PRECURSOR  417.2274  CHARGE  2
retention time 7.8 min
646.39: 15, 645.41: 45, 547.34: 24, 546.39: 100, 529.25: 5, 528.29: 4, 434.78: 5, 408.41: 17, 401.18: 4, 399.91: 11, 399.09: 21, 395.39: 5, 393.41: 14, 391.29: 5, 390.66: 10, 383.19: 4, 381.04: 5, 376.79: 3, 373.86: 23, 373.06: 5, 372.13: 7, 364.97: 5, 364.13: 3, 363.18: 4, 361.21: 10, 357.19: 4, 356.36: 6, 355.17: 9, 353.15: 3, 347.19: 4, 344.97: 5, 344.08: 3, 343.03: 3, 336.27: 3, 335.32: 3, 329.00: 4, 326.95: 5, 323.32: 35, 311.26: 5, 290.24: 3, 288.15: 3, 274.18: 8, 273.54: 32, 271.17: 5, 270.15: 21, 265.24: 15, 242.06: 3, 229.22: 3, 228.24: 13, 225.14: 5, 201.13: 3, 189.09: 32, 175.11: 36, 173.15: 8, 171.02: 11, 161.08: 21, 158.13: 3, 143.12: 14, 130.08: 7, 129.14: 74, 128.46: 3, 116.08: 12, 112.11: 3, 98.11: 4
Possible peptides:
1) STVKGADR [confident, 99%]
Chemical formula: C33H60N12O13
Mass error: -0.0 ppm
From protein: Glucanase (Ccel_0732, B8I7V4)
Position in protein: 258-265
Neutral mass: 832.440 Da
Stretches of unproven order: K4-G5
Peak labels: 175.11 [y1+] | 290.24 [y2+] | 361.21 [y3+] | 546.39 [y5+] | 273.54 [y5++] | 645.41 [y6+] | 323.32 [y6++] | 373.86 [y7++] | 189.09 [b2+] | 288.15 [b3+] | 158.13 [y1-NH3+] | 401.18 [y4-NH3+] | 528.29 [y5-H2O+] | 529.25 [y5-NH3+] | 171.02 [b2-H2O+] | 270.15 [b3-H2O+] | 161.08 [a2+] | 408.41 [precursor-H2O++] | 547.34 [y5+ isotope] | 646.39 [y6+ isotope]

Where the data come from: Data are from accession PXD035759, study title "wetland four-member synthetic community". Recorded for this sample: organism: Ruminiclostridium cellulolyticum + Desulfovibrio vulgaris + Methanospirillum hungatei + Methanosaeta concilii; strain: H10 + Hildenborough + JF-1 + GP6; material: cells (quad-culture cell pellet); medium: modified VM medium with 10 g/L cellulose. The proteins had been digested by trypsin. Spectra were acquired by HCD fragmentation; the instrument was LTQ Orbitrap Elite. Fragment masses are of low resolution, good to about 0.5 m/z.